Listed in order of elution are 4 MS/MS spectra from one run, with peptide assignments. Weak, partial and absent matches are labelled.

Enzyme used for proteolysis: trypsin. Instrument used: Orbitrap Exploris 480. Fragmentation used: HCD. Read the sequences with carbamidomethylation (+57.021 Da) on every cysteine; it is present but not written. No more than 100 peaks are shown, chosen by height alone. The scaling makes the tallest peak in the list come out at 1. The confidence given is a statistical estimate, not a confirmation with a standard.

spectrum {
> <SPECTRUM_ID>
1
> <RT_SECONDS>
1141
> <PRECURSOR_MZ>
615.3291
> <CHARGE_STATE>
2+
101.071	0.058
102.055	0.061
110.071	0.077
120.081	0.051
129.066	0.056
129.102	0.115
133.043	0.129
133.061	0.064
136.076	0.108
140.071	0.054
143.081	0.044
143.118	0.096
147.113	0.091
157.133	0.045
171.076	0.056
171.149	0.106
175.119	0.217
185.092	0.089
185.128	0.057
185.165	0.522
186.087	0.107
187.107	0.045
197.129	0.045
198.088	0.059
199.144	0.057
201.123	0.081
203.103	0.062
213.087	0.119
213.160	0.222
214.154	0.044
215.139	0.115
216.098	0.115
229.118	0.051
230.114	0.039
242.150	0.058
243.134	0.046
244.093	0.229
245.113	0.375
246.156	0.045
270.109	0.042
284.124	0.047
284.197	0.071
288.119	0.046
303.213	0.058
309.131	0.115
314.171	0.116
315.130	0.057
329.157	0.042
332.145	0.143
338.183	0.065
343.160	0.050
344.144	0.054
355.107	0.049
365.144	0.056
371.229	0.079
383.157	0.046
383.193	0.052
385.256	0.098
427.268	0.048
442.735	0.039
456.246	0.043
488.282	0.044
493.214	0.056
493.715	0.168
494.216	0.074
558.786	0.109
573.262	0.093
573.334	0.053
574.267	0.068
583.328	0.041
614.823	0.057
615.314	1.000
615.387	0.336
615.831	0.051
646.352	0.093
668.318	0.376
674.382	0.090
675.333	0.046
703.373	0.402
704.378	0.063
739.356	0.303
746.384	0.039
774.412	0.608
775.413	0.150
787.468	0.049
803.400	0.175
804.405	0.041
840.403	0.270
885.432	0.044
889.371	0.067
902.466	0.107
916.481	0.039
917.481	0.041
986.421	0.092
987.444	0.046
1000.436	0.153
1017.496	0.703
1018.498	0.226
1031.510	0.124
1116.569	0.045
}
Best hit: IVN[Deamidated]QAGGTEIAR
Estimated confidence: confident
Competing matches: none
Peak assignments: 175.119 (y1); 246.156 (y2); 488.282 (y4); 646.352 (y6); 703.373 (y7); 774.412 (y8); 902.466 (y9); 1017.496 (y10); 1116.569 (y11); 558.786 (y11 2+); 213.160 (b2); 456.246 (b4); 442.735 (y9-H2O 2+); 185.165 (a2); 186.087 (internal-AGG); 198.088 (internal-GGT-H2O); 216.098 (internal-GGT); 270.109 (internal-GTE-H2O); 288.119 (internal-GTE); 314.171 (internal-EIA); 315.130 (internal-N[Deamidated]QA); 343.160 (internal-VN[Deamidated]Q); 101.071 (immonium Q); 102.055 (immonium E); 704.378 (y7 isotope); 775.413 (y8 isotope); 1018.498 (y10 isotope)

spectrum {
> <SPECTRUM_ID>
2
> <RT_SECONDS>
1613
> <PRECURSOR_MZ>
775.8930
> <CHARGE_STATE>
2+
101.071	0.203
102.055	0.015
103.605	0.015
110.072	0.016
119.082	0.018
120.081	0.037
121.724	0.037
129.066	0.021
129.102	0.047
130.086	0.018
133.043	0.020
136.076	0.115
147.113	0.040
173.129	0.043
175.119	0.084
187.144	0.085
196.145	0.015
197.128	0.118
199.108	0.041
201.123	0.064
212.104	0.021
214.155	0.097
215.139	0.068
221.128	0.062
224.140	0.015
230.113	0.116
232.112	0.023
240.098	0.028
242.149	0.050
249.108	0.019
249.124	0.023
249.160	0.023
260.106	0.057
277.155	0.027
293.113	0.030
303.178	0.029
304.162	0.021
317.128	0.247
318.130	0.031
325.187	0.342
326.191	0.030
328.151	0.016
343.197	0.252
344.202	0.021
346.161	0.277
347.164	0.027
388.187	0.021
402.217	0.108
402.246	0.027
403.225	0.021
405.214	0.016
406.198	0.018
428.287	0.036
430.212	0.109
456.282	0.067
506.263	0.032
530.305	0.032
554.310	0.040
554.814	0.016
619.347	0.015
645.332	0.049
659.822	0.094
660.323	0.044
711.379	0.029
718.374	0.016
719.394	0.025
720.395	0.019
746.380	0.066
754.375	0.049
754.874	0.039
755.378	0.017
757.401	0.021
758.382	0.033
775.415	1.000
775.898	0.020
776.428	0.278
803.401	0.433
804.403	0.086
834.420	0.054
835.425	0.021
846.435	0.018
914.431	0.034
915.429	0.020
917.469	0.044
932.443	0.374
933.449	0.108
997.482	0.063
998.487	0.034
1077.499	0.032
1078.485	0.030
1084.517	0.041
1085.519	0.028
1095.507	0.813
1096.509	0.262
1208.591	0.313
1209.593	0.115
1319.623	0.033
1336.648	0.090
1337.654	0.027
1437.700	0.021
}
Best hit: ITQIYEGTN[Deamidated]QVQR
Estimated confidence: tentative
Competing matches: ITQIYEGTNQ[Deamidated]VQR (tentative)
These differ only in where the modification sits.
Peak assignments under the best match: 175.119 (y1); 303.178 (y2); 402.246 (y3); 530.305 (y4); 645.332 (y5); 746.380 (y6); 803.401 (y7); 932.443 (y8); 1095.507 (y9); 1208.591 (y10); 1336.648 (y11); 1437.700 (y12); 215.139 (b2); 343.197 (b3); 456.282 (b4); 619.347 (b5); 914.431 (y8-H2O); 1077.499 (y9-H2O); 1078.485 (y9-NH3); 1319.623 (y11-NH3); 659.822 (y11-H2O 2+); 197.128 (b2-H2O); 325.187 (b3-H2O); 187.144 (a2); 428.287 (a4); 775.898 (p 2+); 212.104 (internal-TQ-H2O); 214.155 (internal-QI-CO); 230.113 (internal-TQ); 242.149 (internal-QI); 249.160 (internal-IY-CO); 277.155 (internal-IY); 293.113 (internal-YE); 388.187 (internal-IYE-H2O); 405.214 (internal-QIY); 406.198 (internal-IYE); 506.263 (internal-TQIY); 101.071 (immonium Q); 102.055 (immonium E); 136.076 (immonium Y); 326.191 (b3-H2O isotope); 344.202 (b3 isotope); 660.323 (y11-H2O 2+ isotope); 804.403 (y7 isotope); 915.429 (y8-H2O isotope); 933.449 (y8 isotope); 1096.509 (y9 isotope); 1209.593 (y10 isotope); 1337.654 (y11 isotope)

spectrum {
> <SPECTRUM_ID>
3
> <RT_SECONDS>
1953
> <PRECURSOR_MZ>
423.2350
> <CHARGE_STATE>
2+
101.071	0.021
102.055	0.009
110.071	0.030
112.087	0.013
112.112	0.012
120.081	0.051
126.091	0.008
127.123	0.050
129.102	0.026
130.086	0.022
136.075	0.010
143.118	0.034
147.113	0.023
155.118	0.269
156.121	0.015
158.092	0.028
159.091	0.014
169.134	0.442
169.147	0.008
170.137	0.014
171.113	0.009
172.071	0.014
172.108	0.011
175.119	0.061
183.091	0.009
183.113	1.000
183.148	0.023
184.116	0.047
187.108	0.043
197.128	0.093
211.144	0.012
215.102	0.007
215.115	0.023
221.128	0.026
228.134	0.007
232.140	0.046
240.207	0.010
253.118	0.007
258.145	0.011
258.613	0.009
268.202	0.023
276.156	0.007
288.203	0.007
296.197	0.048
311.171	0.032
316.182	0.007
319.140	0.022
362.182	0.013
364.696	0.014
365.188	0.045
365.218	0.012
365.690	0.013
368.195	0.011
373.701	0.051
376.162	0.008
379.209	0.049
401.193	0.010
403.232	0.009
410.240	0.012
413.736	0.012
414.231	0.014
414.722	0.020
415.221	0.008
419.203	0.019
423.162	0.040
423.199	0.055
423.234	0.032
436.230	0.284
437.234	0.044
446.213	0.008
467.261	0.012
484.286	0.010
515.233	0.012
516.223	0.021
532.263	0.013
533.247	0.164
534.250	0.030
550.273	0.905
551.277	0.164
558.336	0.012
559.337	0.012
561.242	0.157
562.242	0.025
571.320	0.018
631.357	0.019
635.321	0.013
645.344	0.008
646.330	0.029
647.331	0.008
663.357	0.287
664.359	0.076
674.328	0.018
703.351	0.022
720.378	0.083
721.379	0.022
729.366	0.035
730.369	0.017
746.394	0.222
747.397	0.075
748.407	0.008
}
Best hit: [Delta:H(2)C(2)]-VGINGFGR
Estimated confidence: leaning
Competing matches: none
Peak assignments: 175.119 (y1); 232.140 (y2); 379.209 (y3); 436.230 (y4); 550.273 (y5); 663.357 (y6); 720.378 (y7); 126.091 (b1); 183.113 (b2); 296.197 (b3); 410.240 (b4); 467.261 (b5); 158.092 (y1-NH3); 215.115 (y2-NH3); 362.182 (y3-NH3); 419.203 (y4-NH3); 533.247 (y5-NH3); 646.330 (y6-NH3); 703.351 (y7-NH3); 155.118 (a2); 268.202 (a3); 414.231 (p-H2O 2+); 414.722 (p-NH3 2+); 423.234 (p 2+); 143.118 (internal-GI-CO); 171.113 (internal-GI); 172.071 (internal-NG); 228.134 (internal-IN); 319.140 (internal-NGF); 376.162 (internal-NGFG); 112.087 (immonium R-NH3); 120.081 (immonium F); 156.121 (a2 isotope); 184.116 (b2 isotope); 415.221 (p-NH3 2+ isotope); 437.234 (y4 isotope); 534.250 (y5-NH3 isotope); 551.277 (y5 isotope); 647.331 (y6-NH3 isotope); 664.359 (y6 isotope); 721.379 (y7 isotope)

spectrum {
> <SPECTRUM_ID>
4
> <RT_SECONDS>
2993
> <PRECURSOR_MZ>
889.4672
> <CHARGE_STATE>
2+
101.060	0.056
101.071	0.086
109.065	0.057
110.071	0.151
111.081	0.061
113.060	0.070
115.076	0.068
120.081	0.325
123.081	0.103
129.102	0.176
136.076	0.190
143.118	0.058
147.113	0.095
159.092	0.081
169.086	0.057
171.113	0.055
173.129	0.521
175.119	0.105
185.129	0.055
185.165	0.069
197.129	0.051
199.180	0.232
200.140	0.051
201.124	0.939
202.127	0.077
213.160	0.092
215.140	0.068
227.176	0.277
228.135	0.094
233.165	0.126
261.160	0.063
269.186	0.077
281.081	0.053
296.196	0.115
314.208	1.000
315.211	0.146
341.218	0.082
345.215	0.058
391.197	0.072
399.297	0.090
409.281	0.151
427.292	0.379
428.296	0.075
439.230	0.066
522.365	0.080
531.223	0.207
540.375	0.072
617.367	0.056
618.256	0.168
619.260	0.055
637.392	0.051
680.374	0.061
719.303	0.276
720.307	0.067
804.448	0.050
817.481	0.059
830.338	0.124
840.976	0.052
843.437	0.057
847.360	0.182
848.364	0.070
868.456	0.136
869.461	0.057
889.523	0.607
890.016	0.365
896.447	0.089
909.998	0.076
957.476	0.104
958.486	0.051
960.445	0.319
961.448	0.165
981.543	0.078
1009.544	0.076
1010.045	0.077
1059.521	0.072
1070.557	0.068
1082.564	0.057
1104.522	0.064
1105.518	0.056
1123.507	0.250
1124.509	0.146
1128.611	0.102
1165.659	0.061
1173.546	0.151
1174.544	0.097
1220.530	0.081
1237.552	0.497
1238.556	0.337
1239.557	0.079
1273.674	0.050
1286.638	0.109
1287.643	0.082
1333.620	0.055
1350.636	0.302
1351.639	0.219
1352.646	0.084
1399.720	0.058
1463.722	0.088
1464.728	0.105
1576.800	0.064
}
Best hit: TVLLLNYLQTSHLM[Oxidation]D via the M+1 peak
Estimated confidence: confident
Competing matches: none
Peak assignments: 281.081 (y2); 531.223 (y4); 618.256 (y5); 719.303 (y6); 847.360 (y7); 960.445 (y8); 1123.507 (y9); 1237.552 (y10); 1350.636 (y11); 1463.722 (y12); 1576.800 (y13); 201.124 (b2); 314.208 (b3); 427.292 (b4); 540.375 (b5); 817.481 (b7); 830.338 (y7-NH3); 896.447 (y8-CH4SO); 1173.546 (y10-CH4SO); 1220.530 (y10-NH3); 1286.638 (y11-CH4SO); 1333.620 (y11-NH3); 1399.720 (y12-CH4SO); 296.196 (b3-H2O); 409.281 (b4-H2O); 522.365 (b5-H2O); 637.392 (b6-NH3); 173.129 (a2); 399.297 (a4); 185.165 (internal-VL-CO); 199.180 (internal-LL-CO); 200.140 (internal-LN-CO); 213.160 (internal-VL); 227.176 (internal-LL); 228.135 (internal-LN); 341.218 (internal-LLN); 391.197 (internal-LNY); 439.230 (internal-TSHL); 101.071 (immonium Q); 110.071 (immonium H); 136.076 (immonium Y); 202.127 (b2 isotope); 315.211 (b3 isotope); 428.296 (b4 isotope); 619.260 (y5 isotope); 720.307 (y6 isotope); 848.364 (y7 isotope); 961.448 (y8 isotope); 1124.509 (y9 isotope); 1174.544 (y10-CH4SO isotope); 1238.556 (y10 isotope); 1239.557 (y10 2nd isotope); 1287.643 (y11-CH4SO isotope); 1351.639 (y11 isotope); 1352.646 (y11 2nd isotope); 1464.728 (y12 isotope)